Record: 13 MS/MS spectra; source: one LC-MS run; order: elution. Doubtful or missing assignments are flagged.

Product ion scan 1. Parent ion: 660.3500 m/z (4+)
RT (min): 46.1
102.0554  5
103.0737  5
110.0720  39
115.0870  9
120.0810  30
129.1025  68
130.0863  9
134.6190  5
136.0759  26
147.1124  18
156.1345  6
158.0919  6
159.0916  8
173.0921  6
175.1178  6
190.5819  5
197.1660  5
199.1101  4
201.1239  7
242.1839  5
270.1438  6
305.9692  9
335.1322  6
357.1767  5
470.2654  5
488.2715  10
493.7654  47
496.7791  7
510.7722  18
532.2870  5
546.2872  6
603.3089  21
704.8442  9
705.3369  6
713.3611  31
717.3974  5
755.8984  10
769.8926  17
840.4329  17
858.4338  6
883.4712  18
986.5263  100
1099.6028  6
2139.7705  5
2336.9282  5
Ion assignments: 147.11 -> y1 +K; 986.53 -> y8; 493.77 -> y8^2+; 1099.60 -> y9 +I; 242.18 -> b2 +KI; 470.27 -> b4 +NN; 883.47 -> b7 +WLN; 510.77 -> b8^2+ +H; 546.29 -> b9^2+ +A; 603.31 -> b10^2+ +N; 713.36 -> b12^2+ +YG; 769.89 -> b13^2+ +L; 129.10 -> y1-H2O; 130.09 -> y1-NH3; 704.84 -> b12-NH3^2+; 335.13 -> int NYG; 102.06 -> imm. E; 110.07 -> imm. H; 136.08 -> imm. Y; 159.09 -> imm. W
What it could be: {"KINNWLNHANYGLIPEDRTQLK selected as M+1": "strong"}
Modifications: none | Formula: C118H185N35O34

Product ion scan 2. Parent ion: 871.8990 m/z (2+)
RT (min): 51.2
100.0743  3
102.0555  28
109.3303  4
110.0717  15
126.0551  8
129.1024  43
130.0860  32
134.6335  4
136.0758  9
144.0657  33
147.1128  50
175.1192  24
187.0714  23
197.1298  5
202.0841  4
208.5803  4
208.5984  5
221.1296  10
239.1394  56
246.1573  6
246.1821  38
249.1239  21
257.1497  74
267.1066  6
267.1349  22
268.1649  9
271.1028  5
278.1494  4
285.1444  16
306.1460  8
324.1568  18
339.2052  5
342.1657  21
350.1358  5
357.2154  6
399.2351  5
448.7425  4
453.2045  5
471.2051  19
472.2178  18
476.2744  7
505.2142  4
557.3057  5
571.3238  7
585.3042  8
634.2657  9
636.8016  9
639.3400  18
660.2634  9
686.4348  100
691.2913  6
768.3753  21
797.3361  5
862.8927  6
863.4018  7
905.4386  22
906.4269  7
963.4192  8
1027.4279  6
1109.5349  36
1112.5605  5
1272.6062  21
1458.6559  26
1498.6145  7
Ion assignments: 147.11 -> y1 +K; 246.18 -> y2 +V; 476.27 -> y4 +TE; 639.34 -> y5 +Y; 768.38 -> y6 +E; 905.44 -> y7 +H; 1109.53 -> y9 +GF; 1272.61 -> y10 +Y; 636.80 -> y10^2+; 1458.66 -> y12 +GE; 285.14 -> b2 +[Acetyl]-EL; 342.17 -> b3 +G; 471.21 -> b4 +E; 634.27 -> b5 +Y; 691.29 -> b6 +G; 129.10 -> y1-H2O; 130.09 -> y1-NH3; 357.22 -> y3-H2O; 267.13 -> b2-H2O; 324.16 -> b3-H2O; 453.20 -> b4-H2O; 144.07 -> a1; 257.15 -> a2; 862.89 -> parent-H2O^2+; 863.40 -> parent-NH3^2+; 187.07 -> int GE; 267.11 -> int HE; 350.14 -> int GEY; 102.06 -> imm. E; 110.07 -> imm. H; 136.08 -> imm. Y
What it could be: {"[Acetyl]-ELGEYGFHEYTEVK": "moderate"}

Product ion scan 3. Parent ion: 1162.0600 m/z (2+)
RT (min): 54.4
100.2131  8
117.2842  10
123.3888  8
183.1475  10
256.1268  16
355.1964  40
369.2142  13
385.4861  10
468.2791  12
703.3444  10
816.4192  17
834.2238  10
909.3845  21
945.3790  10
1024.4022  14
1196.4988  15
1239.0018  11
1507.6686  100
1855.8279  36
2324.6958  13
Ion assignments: 909.38 -> y7; 1024.40 -> y8 +D; 1196.50 -> y10 +AT; 1507.67 -> y13 +PTL; 1855.83 -> y16 +GYQ; 369.21 -> b4; 468.28 -> b5 +V; 816.42 -> b8 +GYQ; 183.15 -> a2; 256.13 -> int PSA; 355.20 -> int PSAV
What it could be: {"IPSAVGYQPTLATDMGTMQE[Carbamidomethyl]R": "very weak", "IPSAVGYQPTLATDMGTM[Carbamidomethyl]QER": "very weak", "IPSAVGYQPTLATDM[Carbamidomethyl]GTMQER": "very weak"}
These differ only in where the modification sits.

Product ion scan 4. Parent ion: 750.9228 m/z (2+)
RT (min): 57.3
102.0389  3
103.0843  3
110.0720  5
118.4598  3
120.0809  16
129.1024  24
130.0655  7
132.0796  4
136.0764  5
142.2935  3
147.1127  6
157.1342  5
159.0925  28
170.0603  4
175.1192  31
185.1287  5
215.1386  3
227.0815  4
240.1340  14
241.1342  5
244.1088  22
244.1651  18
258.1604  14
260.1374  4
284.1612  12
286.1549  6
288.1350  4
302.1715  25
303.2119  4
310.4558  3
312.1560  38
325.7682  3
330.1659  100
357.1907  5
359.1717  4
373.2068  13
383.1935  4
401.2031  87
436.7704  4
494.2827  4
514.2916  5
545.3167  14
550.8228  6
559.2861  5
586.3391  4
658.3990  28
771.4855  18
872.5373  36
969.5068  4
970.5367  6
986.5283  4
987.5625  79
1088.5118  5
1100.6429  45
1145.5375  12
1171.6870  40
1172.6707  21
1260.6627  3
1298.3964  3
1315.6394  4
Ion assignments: 175.12 -> y1 +R; 303.21 -> y2 +K; 545.32 -> y4 +NQ; 658.40 -> y5 +I; 771.49 -> y6 +I; 872.54 -> y7 +T; 436.77 -> y7^2+; 987.56 -> y8 +D; 494.28 -> y8^2+; 1100.64 -> y9 +I; 550.82 -> y9^2+; 1171.69 -> y10 +A; 586.34 -> y10^2+; 330.17 -> b3 +[Formyl]-TSI; 401.20 -> b4 +A; 514.29 -> b5 +I; 970.54 -> y8-NH3; 312.16 -> b3-H2O; 383.19 -> b4-H2O; 302.17 -> a3; 373.21 -> a4; 157.13 -> int IA-CO; 185.13 -> int IA; 215.14 -> int TI
What it could be: {"[Formyl]-TSIAIDTIINQKR": "weak", "TS[Formyl]IAIDTIINQKR": "very weak", "T[Formyl]SIAIDTIINQKR": "very weak"}
These differ only in where the modification sits.

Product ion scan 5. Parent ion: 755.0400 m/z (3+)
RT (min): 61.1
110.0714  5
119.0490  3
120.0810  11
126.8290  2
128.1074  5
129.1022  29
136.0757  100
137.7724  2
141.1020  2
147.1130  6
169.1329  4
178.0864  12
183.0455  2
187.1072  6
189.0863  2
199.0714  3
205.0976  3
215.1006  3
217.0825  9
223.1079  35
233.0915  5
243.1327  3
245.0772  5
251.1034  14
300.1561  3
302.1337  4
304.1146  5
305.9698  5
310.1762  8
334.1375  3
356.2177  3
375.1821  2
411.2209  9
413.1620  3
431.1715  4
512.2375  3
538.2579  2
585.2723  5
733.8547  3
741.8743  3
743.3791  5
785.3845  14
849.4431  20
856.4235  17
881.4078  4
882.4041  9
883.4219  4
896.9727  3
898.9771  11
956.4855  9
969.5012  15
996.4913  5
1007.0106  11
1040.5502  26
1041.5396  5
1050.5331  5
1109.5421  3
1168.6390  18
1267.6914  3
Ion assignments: -
What it could be: unknown

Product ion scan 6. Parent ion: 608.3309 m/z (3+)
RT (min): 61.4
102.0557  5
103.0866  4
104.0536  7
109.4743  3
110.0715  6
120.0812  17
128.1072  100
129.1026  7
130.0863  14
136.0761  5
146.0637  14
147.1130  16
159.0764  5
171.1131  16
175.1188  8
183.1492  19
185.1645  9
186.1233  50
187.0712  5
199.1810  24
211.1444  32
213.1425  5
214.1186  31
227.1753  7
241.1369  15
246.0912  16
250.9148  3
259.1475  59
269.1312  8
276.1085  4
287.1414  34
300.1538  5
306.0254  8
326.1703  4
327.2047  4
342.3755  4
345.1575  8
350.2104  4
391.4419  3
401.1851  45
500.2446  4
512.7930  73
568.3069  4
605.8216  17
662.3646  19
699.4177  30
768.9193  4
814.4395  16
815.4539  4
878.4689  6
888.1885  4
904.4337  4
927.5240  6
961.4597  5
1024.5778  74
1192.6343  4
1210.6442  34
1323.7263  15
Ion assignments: 147.11 -> y1 +K; 699.42 -> y6; 350.21 -> y6^2+; 814.44 -> y7 +D; 927.52 -> y8 +I; 1024.58 -> y9 +P; 512.79 -> y9^2+; 1210.64 -> y11 +GE; 605.82 -> y11^2+; 1323.73 -> y12 +I; 662.36 -> y12^2+; 768.92 -> y14^2+ +NV; 287.14 -> b2 +[Delta:H(2)C(2)]-IM[Oxidation]; 401.19 -> b3 +N; 129.10 -> y1-H2O; 130.09 -> y1-NH3; 568.31 -> y10-H2O^2+; 1192.63 -> y11-H2O; 269.13 -> b2-H2O; 259.15 -> a2; 159.08 -> int GE-CO; 171.11 -> int IG; 183.15 -> int PI-CO; 186.12 -> int NV-CO; 187.07 -> int GE; 211.14 -> int PI; 214.12 -> int NV; 300.15 -> int IGE; 326.17 -> int PID; 327.20 -> int NVI; 102.06 -> imm. E; 104.05 -> imm. M
What it could be: {"[Delta:H(2)C(2)]-IM[Oxidation]NVIGEPIDERGPIK": "strong"}
Modifications: an acetaldehyde adduct on the N-terminus and oxidation on M2

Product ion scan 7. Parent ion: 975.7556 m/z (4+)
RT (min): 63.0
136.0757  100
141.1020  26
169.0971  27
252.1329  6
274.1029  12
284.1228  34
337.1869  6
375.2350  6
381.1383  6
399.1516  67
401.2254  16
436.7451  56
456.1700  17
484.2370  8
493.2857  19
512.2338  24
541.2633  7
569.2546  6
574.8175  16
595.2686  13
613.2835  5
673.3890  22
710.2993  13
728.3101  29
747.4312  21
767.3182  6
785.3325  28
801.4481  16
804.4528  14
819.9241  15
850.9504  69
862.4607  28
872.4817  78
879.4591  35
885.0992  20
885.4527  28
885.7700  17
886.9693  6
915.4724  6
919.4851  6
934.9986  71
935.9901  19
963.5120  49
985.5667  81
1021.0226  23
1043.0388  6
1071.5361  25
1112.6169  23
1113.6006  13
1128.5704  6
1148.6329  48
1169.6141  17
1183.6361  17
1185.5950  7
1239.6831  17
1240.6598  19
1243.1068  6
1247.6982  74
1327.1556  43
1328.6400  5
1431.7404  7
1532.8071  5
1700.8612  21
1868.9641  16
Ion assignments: 375.24 -> y3 +LSR; 747.43 -> y7; 862.46 -> y8 +D; 1112.62 -> y10 +HL; 1183.64 -> y11 +A; 1431.74 -> y13 +TF; 1532.81 -> y14 +T; 850.95 -> y16^2+ +PA; 1868.96 -> y18 +PA; 935.00 -> y18^2+; 1021.02 -> y19^2+ +D[Carbamidomethyl]; 1071.54 -> y20^2+ +T; 1185.60 -> y22^2+ +DL; 1243.11 -> y23^2+ +D; 1327.16 -> y25^2+ +PA; 885.10 -> y25^3+; 673.39 -> b7; 801.45 -> b8 +Q; 401.23 -> b8^2+; 872.48 -> b9 +A; 436.75 -> b9^2+; 985.57 -> b10 +I; 493.29 -> b10^2+; 1148.63 -> b11 +Y; 574.82 -> b11^2+; 1247.70 -> b12 +V; 169.10 -> b2-NH3; 274.10 -> int TD[Carbamidomethyl]; 284.12 -> int PAD; 337.19 -> int PAPA; 399.15 -> int PADD; 484.24 -> int LTD[Carbamidomethyl]P; 512.23 -> int PADDL; 613.28 -> int PADDLT; 136.08 -> imm. Y
What it could be: {"KGSITSVQAIYVPADDLTD[Carbamidomethyl]PAPATTFAHLDATTVLSR": "moderate"}

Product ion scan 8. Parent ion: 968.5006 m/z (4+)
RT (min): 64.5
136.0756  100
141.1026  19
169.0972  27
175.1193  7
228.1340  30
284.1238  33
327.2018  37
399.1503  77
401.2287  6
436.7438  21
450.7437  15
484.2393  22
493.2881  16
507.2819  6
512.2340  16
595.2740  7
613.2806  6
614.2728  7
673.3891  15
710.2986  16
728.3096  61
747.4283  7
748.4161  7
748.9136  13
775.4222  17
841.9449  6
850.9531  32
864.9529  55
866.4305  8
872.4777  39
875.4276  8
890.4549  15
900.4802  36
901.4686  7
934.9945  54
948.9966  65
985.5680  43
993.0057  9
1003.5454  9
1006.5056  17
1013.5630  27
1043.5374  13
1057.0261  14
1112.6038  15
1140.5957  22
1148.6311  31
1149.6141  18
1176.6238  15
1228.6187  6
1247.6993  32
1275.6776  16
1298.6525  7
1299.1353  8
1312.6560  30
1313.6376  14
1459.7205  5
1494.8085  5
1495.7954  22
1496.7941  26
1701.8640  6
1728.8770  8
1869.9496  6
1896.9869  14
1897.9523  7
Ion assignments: 175.12 -> y1 +R; 775.42 -> y7; 890.45 -> y8 +D; 1003.55 -> y9 +L; 1140.60 -> y10 +H; 1728.88 -> y16; 864.95 -> y16^2+; 900.48 -> y17^2+ +A; 1896.99 -> y18 +P; 949.00 -> y18^2+; 1006.51 -> y19^2+ +D; 1057.03 -> y20^2+ +T; 1228.62 -> y23^2+ +DDL; 1312.66 -> y25^2+ +PA; 875.43 -> y25^3+; 673.39 -> b7; 401.23 -> b8^2+ +Q; 872.48 -> b9 +A; 436.74 -> b9^2+; 985.57 -> b10 +I; 493.29 -> b10^2+; 1148.63 -> b11 +Y; 1247.70 -> b12 +V; 169.10 -> b2-NH3; 228.13 -> int VQ; 284.12 -> int PAD; 399.15 -> int PADD; 512.23 -> int PADDL; 613.28 -> int PADDLT; 136.08 -> imm. Y
What it could be: {"KGSITSVQAIYVPADDLTDPAPATTFAHLDATTVLS[Formyl]R": "very weak", "KGSITSVQAIYVPADDLTDPAPATTFAHLDAT[Formyl]TVLSR": "very weak", "KGSITSVQAIYVPADDLTDPAPATTFAHLDATT[Formyl]VLSR": "very weak"}
These differ only in where the modification sits.

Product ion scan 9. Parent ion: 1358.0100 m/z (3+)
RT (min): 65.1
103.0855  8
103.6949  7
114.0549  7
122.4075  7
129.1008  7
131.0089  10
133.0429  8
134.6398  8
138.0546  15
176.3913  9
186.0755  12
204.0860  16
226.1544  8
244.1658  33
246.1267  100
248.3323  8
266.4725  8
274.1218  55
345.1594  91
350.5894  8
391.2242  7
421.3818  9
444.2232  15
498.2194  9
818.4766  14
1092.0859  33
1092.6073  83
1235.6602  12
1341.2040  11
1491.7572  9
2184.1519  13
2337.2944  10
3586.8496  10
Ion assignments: 244.17 -> y2 +PK; 818.48 -> y8; 1092.09 -> y19^2+; 274.12 -> b2 +C[Carbamidomethyl]I; 345.16 -> b3 +A; 444.22 -> b4 +V; 129.10 -> y1-H2O; 226.15 -> y2-H2O; 133.04 -> a1; 246.13 -> a2; 498.22 -> int PDGID
What it could be: {"C[Carbamidomethyl]IAVGESDGSIWNPDGIDPKELEDFKLQHGSILGFPK selected as M+3": "weak"}

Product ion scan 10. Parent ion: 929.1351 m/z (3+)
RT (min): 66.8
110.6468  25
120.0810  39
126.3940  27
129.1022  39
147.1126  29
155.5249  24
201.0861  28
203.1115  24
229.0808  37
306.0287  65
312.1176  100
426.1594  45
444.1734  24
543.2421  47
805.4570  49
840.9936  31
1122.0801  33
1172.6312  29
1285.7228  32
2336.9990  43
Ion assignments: 147.11 -> y1 +K; 1172.63 -> y10; 1285.72 -> y11 +L; 805.46 -> y14^2+ +PNI; 840.99 -> y15^2+ +A; 1122.08 -> y21^2+; 229.08 -> b2 +[Acetyl]-DA; 444.17 -> b4 +TN; 543.24 -> b5 +V; 129.10 -> y1-H2O; 312.12 -> b3-H2O; 426.16 -> b4-H2O; 201.09 -> a2; 120.08 -> imm. F
What it could be: {"[Acetyl]-DATNVGDEGGFAPNILENKEGLELLK": "weak"}

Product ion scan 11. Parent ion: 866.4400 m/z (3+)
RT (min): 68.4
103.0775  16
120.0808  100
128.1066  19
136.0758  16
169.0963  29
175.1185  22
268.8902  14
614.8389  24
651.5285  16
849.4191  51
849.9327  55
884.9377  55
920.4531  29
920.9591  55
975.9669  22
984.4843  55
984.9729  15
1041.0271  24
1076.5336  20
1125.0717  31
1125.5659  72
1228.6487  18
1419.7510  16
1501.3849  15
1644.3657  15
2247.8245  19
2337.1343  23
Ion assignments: 175.12 -> y1 +R; 849.42 -> y14^2+; 884.94 -> y15^2+ +A; 920.45 -> y16^2+ +A; 984.48 -> y17^2+ +Q; 1041.03 -> y18^2+ +I; 1125.07 -> y20^2+ +PA; 975.97 -> y17-NH3^2+; 169.10 -> int PA; 120.08 -> imm. F; 920.96 -> y16^2+ isotope; 1125.57 -> y20^2+ isotope
What it could be: {"ISFPAIQAAPSFSNSFPQIFRDR selected as M+1": "strong"}
Modifications: none | Formula: C120H178N32O33

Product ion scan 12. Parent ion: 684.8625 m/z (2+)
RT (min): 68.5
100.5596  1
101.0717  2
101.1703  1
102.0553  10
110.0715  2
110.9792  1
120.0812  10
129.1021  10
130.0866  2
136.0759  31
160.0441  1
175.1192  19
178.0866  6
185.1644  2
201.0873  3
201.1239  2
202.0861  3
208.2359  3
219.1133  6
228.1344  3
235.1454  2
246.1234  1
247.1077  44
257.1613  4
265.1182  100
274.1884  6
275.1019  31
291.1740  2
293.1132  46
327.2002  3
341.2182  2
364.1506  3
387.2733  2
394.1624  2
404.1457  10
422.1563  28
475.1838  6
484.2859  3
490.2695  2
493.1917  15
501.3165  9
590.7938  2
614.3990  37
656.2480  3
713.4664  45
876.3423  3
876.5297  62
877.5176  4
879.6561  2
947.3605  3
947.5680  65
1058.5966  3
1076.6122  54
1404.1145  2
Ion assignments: 175.12 -> y1 +R; 274.19 -> y2 +V; 387.27 -> y3 +I; 501.32 -> y4 +N; 614.40 -> y5 +L; 713.47 -> y6 +V; 876.53 -> y7 +Y; 947.57 -> y8 +A; 1076.61 -> y9 +E; 293.11 -> b2 +[Acetyl]-SY; 422.16 -> b3 +E; 493.19 -> b4 +A; 257.16 -> y2-NH3; 484.29 -> y4-NH3; 1058.60 -> y9-H2O; 275.10 -> b2-H2O; 404.15 -> b3-H2O; 475.18 -> b4-H2O; 102.06 -> a1; 265.12 -> a2; 394.16 -> a3; 201.09 -> int EA; 228.13 -> int LN; 327.20 -> int VLN; 341.22 -> int LNI; 364.15 -> int YEA; 490.27 -> int YVLN; 136.08 -> imm. Y
What it could be: {"[Acetyl]-SYEAYVLNIVR": "moderate"}

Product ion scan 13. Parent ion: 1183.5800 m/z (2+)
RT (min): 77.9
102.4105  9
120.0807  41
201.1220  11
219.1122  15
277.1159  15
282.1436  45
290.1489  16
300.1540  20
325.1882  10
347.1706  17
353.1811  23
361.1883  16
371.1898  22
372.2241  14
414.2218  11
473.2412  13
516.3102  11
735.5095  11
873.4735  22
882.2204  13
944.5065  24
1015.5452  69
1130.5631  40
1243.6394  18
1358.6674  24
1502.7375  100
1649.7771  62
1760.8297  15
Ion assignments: 290.15 -> y2 +S[Formyl]R; 516.31 -> y4 +LL; 873.47 -> y7 +TQQ; 944.51 -> y8 +A; 1015.55 -> y9 +A; 1130.56 -> y10 +D; 1243.64 -> y11 +L; 1358.67 -> y12 +D; 1502.74 -> y14 +GS; 1649.78 -> y15 +F; 300.15 -> b3 +EVA; 371.19 -> b4 +A; 1760.83 -> y16-NH3; 282.14 -> b3-H2O; 353.18 -> b4-H2O; 201.12 -> a2; 219.11 -> int AF; 347.17 -> int FAQ; 120.08 -> imm. F
What it could be: {"EVAAFAQFGSDLDAATQQLLS[Formyl]R": "strong"}
Modifications: formylation on S21 | Formula: C103H160N28O36

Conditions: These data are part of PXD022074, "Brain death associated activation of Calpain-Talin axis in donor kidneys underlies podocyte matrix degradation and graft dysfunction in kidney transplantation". Material from Homo sapiens was analysed. The study asks whether proteolytic degradation of podocyte cytoskeletal proteins in kidneys donated after brain death relates to post-transplant graft dysfunction. Pooled donor kidney biopsies from suboptimal and good outcome groups were separated by SDS-PAGE, and gel lanes were cut into slices for protein topography and migration analysis (PROTOMAP). Each pool was run in two aliquot lanes. Biopsies homogenised in RIPA with inhibitors; pools of five per outcome separated by SDS-PAGE, lanes cut into horizontal slices, in-gel reduction, alkylation and trypsin digestion; nano-UHPLC-MS/MS on Q Exactive HF, label-free. Sample conditions: run type: fraction series; material: kidney cortex biopsy, pooled; fraction: gel slice 13. The enzyme used for digestion was trypsin. Instrument of acquisition: Q Exactive HF.